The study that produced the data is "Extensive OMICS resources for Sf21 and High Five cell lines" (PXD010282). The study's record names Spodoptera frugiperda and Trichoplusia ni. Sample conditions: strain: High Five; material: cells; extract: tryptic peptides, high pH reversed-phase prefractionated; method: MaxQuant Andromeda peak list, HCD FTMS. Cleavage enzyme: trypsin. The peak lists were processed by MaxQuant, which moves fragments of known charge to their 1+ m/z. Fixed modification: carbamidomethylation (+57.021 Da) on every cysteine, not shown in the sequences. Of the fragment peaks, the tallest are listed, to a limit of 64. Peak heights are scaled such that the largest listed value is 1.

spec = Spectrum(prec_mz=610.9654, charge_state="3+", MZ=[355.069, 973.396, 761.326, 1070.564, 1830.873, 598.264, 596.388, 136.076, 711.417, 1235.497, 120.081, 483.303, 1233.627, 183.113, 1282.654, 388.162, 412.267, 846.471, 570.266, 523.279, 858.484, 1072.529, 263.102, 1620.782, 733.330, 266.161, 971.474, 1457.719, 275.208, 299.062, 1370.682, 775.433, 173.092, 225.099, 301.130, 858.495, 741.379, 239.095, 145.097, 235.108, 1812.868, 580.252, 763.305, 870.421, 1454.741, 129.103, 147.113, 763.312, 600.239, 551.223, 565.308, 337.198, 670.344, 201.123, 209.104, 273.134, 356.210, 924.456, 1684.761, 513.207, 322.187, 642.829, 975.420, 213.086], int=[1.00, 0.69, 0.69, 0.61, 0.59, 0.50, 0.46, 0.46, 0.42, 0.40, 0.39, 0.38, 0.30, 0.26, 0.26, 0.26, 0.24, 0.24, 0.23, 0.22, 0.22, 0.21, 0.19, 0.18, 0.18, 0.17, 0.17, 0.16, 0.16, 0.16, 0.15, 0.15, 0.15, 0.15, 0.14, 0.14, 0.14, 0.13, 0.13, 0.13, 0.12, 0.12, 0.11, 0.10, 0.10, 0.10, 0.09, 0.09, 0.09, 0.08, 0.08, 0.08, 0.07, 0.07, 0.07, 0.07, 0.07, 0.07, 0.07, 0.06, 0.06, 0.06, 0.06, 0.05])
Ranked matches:
#1 [Gln->pyro-Glu]-QVYSHYPDFDLAHKK (firm)
Explained intensity: 65%
Cleavages seen: 12 of 14
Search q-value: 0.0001
Explained peaks: 120.08: immonium F, 129.10: y1-18, 136.08: immonium Y, 147.11: y1, 183.11: a2, 209.10: AH internal, 213.09: PD internal, 225.10: SH internal, 235.11: DF-28 internal, 263.10: DF internal, 266.16: HK internal, 273.13: HY-28 internal, 275.21: y2, 301.13: HY internal, 322.19: LAH internal, 337.20: AHK internal, 356.21: y6^2, 388.16: YSH internal, 412.27: y3, 483.30: y4, 513.21: HYPD internal, 551.22: YSHY internal, 570.27: a5, 580.25: b5-18, 596.39: y5, 598.26: b5, 711.42: y6, 733.33: a6, 761.33: b6, 858.48: y7, 1070.56: y9, 1233.63: y10, 1235.50: b10, 1370.68: y11, 1457.72: y12, 1620.78: y13, 1830.87: prec